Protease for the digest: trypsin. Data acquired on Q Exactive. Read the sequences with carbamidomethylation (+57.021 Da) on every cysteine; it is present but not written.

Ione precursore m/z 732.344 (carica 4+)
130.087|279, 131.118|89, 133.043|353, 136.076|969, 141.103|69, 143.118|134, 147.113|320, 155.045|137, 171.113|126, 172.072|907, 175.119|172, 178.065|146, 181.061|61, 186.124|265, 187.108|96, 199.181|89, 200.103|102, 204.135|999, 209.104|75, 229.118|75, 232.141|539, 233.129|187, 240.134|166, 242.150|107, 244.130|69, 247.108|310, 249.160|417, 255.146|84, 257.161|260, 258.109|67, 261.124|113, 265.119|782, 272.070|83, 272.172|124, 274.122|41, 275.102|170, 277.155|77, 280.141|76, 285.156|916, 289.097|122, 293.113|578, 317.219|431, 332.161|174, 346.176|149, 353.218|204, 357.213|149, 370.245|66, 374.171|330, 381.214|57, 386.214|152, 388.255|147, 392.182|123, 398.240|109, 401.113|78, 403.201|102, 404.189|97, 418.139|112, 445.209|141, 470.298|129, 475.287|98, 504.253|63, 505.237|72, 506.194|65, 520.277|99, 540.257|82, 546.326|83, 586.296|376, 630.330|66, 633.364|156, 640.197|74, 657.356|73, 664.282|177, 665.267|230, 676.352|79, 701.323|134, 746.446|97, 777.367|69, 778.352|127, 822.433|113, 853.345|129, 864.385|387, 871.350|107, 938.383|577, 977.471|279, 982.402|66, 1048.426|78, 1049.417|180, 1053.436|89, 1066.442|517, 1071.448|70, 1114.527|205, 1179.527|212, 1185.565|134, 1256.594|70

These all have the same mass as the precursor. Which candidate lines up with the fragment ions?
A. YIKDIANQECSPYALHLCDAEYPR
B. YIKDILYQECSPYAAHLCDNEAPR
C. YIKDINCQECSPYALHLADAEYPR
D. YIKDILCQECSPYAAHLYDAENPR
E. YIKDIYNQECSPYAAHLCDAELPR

D fits best. Matched b and y ions by option: 5 for A, 9 for B, 5 for C, 14 for D and 5 for E.

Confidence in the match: very high, 99%
What each peak is:
136.076	Y immonium
249.160	a2
864.385	y7
586.296	y5
133.043	C(cam) immonium
977.471	y8
1114.527	y9
332.161	int. PYA
175.119	y1
633.364	b5
386.214	y3
357.213	int. IKD
1185.565	y10
701.323	y6
470.298	int. IKDI
272.172	y2
392.182	int. LYD
418.139	int. CQE
520.277	b4
746.446	b6
255.146	y2-NH3
540.257	int. PYAAH
277.155	b2
280.141	int. AAH
1256.594	y11